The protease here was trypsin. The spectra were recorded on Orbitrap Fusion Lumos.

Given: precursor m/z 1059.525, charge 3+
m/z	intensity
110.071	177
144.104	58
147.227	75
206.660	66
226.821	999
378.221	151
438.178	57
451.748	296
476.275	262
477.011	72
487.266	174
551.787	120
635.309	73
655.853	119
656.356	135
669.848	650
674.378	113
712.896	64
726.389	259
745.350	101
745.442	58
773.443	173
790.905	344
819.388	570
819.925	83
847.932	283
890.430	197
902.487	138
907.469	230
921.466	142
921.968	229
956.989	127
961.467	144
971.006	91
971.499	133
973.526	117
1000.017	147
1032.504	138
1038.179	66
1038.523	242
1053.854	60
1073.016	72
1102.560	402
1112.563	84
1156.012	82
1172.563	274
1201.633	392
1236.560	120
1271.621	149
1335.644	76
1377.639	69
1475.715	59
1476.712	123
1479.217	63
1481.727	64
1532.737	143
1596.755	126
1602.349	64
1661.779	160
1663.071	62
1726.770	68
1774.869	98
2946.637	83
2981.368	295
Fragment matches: 635.309 is y7 | 819.388 is y9 | 890.430 is y10 | 961.467 is y11 | 1032.504 is y12 | 1236.560 is y14 | 1335.644 is y15 | 1596.755 is y18 | 476.275 is b2 | 674.378 is b4 | 773.443 is b5 | 902.487 is b6 | 973.526 is b7 | 1102.560 is b8 | 1201.633 is b9 | 669.848 is b10^2 | 726.389 is b11^2 | 790.905 is b12^2 | 847.932 is b14^2 | 921.466 is b15^2 | 971.006 is b16^2 | 1073.016 is b18^2 | 1271.621 is b23^2 | 1172.563 is y14-CH4SO | 1475.715 is y17-CH4SO | 1532.737 is y18-CH4SO | 1661.779 is y19-CH4SO | 1774.869 is y20-CH4SO | 656.356 is b4-H2O | 1053.854 is precursor-NH3^3 | 110.071 is imm H | 921.968 is b15^2 13C
Plausible peptides:
1. [TMTpro]-GNPTVEAEVHLEGGFVGM[Oxidation]AAAPSGASTGSR - 0.99
Elemental formula: C128[13C]7H215N37[15N]2O47S | Bond coverage: 18 of 29